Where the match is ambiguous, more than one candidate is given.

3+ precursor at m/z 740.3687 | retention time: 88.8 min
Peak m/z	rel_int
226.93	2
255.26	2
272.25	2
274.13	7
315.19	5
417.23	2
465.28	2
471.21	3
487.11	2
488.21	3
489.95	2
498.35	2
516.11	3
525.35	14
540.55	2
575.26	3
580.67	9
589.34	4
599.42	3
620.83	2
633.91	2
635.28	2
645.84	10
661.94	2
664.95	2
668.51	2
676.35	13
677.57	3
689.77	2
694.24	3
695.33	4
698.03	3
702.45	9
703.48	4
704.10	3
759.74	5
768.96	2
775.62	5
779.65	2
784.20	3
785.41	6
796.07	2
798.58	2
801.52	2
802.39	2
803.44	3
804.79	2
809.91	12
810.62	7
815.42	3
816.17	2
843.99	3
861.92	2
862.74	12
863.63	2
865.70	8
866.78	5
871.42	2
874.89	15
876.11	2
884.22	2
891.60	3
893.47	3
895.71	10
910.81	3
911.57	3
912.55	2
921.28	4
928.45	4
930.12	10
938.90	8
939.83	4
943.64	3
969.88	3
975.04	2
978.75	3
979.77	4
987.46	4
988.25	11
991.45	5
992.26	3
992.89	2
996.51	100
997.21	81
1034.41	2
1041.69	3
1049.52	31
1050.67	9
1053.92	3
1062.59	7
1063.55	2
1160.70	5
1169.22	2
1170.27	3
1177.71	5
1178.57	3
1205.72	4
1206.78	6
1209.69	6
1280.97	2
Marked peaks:
- 1049.52: y9
- 525.35: y9++
- 589.34: y10++
- 645.84: y11++
- 809.91: y14++
- 874.89: y15++
- 938.90: y16++
- 996.51: y17++
- 471.21: b4
- 815.42: b7
- 928.45: b8
- 1041.69: b9
- 930.12: y16-H2O++
- 580.67: y10-H2O++ or y10-NH3++
- 702.45: y12++ or y18+++
- 865.70: y15-H2O++ or y7
- 1050.67: y9 M+1
Leading candidate: LIDEETNIIQPSTEHTYSK via the M+1 peak
How sure: high
Alternative assignments: nothing close
PTMs: none
Elemental formula: C96H152N24O36
Monoisotopic mass: 2217.0801 Da
Bond coverage: 8 of 18
Protein match: Microtubule-associated protein (MAP2, F1MEW3)
Protein positions: 630-648
Protein's organism: Bos taurus
Order not fixed by the main ion series: T6-N7, P11-K19

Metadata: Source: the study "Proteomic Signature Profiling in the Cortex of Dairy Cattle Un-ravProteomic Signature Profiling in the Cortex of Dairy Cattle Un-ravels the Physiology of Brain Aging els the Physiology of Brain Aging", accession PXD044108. The sample was taken from Bos taurus. Experimental condition: material: brain cortex; health: healthy; treatment: adult (7-12 years). Enzyme used for proteolysis: trypsin. Tandem mass spectra were obtained on LTQ Orbitrap by means of CID fragmentation. Expect fragment mass errors of up to 0.5 m/z.